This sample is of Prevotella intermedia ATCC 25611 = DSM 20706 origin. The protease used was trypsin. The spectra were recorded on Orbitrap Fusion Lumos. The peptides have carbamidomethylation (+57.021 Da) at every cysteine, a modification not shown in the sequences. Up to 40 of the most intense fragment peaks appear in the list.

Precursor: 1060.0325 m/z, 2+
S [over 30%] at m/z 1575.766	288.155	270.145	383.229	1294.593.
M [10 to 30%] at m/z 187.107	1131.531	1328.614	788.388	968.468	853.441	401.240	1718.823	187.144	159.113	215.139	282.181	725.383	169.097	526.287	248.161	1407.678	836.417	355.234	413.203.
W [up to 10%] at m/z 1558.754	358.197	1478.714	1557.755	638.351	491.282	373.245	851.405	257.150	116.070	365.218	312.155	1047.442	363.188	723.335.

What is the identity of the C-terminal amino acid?
K = lysine.

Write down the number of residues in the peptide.
It contains 18 residues.

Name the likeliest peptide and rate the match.
  SVTIE(me)PAIYYDQSFKDTK, probability 90%

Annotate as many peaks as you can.
* 1575.766 = y13
* 288.155 = b3
* 270.145 = b3-H2O
* 383.229 = b4-H2O
* 1294.593 = y10
* 187.107 = b2
* 1131.531 = y9
* 788.388 = y13++
* 968.468 = y8
* 853.441 = y7
* 401.240 = b4
* 1718.823 = y14
* 187.144 = internal TI-CO
* 159.113 = a2
* 215.139 = internal TI
* 282.181 = internal PAI
* 725.383 = y6
* 169.097 = b2-H2O
* 526.287 = b5-H2O
* 248.161 = y2
* 1407.678 = y11
* 836.417 = y7-NH3
* 1558.754 = y13-NH3
* 358.197 = internal TIE(me)
* 1478.714 = y12
* 1557.755 = y13-H2O
* 638.351 = y5
* 491.282 = y4
* 373.245 = a4
* 851.405 = y14-NH3++
* 257.150 = internal IE(me)
* 312.155 = internal E(me)PA
* 363.188 = y3
* 723.335 = internal PAIYYD

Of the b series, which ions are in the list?
b2, b3 and b4.

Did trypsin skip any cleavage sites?
1, namely after K15.